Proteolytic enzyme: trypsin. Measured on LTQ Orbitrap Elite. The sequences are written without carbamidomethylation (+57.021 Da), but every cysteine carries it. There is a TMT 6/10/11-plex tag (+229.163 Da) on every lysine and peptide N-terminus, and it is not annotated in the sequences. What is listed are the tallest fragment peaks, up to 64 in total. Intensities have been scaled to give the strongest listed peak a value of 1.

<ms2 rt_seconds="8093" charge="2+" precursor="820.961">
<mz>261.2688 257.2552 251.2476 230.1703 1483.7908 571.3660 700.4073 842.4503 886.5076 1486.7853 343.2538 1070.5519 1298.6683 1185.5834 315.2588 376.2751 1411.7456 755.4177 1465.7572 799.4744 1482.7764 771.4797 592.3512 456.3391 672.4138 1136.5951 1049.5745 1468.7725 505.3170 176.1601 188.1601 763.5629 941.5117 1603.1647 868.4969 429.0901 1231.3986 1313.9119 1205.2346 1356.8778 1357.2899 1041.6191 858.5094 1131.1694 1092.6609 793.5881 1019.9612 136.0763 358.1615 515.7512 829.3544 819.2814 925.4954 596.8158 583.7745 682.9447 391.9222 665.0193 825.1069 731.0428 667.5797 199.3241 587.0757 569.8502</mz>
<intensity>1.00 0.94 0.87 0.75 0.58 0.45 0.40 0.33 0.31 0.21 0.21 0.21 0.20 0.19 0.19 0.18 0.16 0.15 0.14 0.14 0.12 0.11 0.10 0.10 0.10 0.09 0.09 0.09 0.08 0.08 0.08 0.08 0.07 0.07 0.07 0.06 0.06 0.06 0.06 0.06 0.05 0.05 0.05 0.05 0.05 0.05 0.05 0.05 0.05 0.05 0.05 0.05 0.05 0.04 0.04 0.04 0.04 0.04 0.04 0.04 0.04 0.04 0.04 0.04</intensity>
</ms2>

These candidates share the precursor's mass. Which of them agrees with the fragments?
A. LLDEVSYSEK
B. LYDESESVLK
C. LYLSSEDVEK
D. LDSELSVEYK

A, sequence LLDEVSYSEK.

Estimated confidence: 0.99
Marked peaks: whole tag (230.1703), b3 (571.3660), b4 (700.4073), y5 (842.4503), b6 (886.5076), b1 (343.2538), y7 (1070.5519), y9 (1298.6683), y8 (1185.5834), a1 (315.2588), y1 (376.2751), y4 (755.4177), b5 (799.4744), a5 (771.4797), y3 (592.3512), b2 (456.3391), a4 (672.4138), b8 (1136.5951), b7 (1049.5745), y2 (505.3170), y6 (941.5117), b6-H2O (868.4969), a6 (858.5094), Y immonium (136.0763), int(LDE) (358.1615)